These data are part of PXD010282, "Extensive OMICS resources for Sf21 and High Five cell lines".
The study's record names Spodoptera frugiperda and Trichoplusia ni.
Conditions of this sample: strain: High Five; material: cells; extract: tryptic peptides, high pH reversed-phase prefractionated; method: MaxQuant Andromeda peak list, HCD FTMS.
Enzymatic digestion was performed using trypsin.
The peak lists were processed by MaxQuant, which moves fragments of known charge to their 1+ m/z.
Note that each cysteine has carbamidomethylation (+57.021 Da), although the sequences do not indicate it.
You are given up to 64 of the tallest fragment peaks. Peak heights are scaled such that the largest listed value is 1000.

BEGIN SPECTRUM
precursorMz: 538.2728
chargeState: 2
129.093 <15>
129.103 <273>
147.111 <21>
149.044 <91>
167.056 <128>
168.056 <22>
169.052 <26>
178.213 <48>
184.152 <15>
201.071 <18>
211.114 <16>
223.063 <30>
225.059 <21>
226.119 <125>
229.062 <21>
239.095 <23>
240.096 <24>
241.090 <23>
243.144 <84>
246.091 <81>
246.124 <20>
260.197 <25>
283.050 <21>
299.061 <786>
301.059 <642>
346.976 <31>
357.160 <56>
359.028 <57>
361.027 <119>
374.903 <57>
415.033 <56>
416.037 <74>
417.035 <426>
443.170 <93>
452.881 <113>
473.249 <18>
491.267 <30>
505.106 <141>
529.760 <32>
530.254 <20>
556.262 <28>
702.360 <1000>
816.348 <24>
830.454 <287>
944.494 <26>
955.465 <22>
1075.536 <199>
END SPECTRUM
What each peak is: 147.111 is y1 +K, 260.197 is y2 +I, 491.267 is y4 +AC, 702.360 is y6 +PN, 830.454 is y7 +K, 944.494 is y8 +N, 246.091 is b2 +MN, 816.348 is b7, 129.103 is y1-H2O, 229.062 is b2-NH3, 357.160 is b3-NH3, 529.760 is prec-NH3 2+, 1075.536 is prec, 443.170 is internal PNAC
Proposed sequence: MNKPNACIK 99%
Monoisotopic mass: 1074.5314 Da
Matched intensity: 39%
Bonds covered: 6 of 8
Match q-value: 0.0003
Precursor neutral mass: 1074.531 Da
Stretches of unproven order: P4-N5, A6-C7